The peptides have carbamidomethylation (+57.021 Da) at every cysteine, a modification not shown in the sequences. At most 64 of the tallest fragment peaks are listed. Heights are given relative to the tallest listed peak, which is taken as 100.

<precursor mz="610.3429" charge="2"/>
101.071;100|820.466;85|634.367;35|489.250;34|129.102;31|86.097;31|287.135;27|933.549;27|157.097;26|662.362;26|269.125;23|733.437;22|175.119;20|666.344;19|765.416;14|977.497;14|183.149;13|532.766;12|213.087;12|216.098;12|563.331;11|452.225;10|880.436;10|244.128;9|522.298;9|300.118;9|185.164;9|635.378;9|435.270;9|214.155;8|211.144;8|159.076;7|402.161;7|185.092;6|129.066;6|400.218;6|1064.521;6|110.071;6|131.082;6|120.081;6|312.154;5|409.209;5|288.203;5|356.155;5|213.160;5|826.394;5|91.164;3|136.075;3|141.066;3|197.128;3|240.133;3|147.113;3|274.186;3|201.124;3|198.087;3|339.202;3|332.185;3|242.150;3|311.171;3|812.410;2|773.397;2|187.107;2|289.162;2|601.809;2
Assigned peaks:
y1: 175.12
y2: 288.20
y3: 435.27
y4: 563.33
y5: 634.37
y6: 733.44
y7: 820.47
y8: 933.55
b2: 159.08
b3: 287.14
b4: 400.22
y9-H2O(2+): 522.30
b2-H2O: 141.07
b3-H2O: 269.13
a2: 131.08
internal SV: 187.11
internal SQ-H2O: 198.09
internal IS: 201.12
internal QI-CO: 214.16
internal SQ: 216.10
internal QI: 242.15
imm. L/I: 86.10
imm. Q: 101.07
imm. F: 120.08
ID: ASQISVAQFIR [99%]
Modifications: none
Theoretical neutral mass: 1218.6721 Da
Explained intensity: 56%
Cleavages seen: 9 of 10
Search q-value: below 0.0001
Protein match: Band 7 domain-containing protein (NEMVEDRAFT_v1g231988, A7RM36)
Protein's organism: Nematostella vectensis
Observed mass: 1218.671 Da

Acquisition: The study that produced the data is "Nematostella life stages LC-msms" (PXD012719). Species: Nematostella vectensis. The protease here was trypsin. The fragmentation method was HCD, and the measurements were made on Q Exactive.